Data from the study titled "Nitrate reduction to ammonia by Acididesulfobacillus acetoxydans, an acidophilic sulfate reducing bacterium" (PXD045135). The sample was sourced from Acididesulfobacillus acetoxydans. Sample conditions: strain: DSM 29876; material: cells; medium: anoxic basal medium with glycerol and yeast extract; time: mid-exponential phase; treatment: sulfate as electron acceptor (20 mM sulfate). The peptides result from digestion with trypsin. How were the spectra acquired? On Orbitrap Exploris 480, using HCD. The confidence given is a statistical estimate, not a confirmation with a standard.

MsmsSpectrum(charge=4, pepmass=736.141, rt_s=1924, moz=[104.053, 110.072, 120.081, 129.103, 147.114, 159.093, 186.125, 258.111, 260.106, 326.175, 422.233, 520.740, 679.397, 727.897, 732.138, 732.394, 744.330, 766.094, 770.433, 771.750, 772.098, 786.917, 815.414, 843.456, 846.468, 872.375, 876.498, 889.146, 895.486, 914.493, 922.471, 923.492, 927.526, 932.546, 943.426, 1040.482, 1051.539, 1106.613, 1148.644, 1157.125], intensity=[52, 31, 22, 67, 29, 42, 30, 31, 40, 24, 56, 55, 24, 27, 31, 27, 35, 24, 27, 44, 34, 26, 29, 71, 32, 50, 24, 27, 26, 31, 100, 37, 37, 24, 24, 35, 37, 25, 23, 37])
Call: MQEQITAM[+15.9949]ELQNLREAIAAHTLSAKK (confidence 60%)
Neutral mass: 2940.535 Da
Ions assigned:
104.053 M immonium
110.072 H immonium
129.103 y1-H2O
147.114 y1
260.106 b2
932.546 y17 2+
943.426 b16-NH3 2+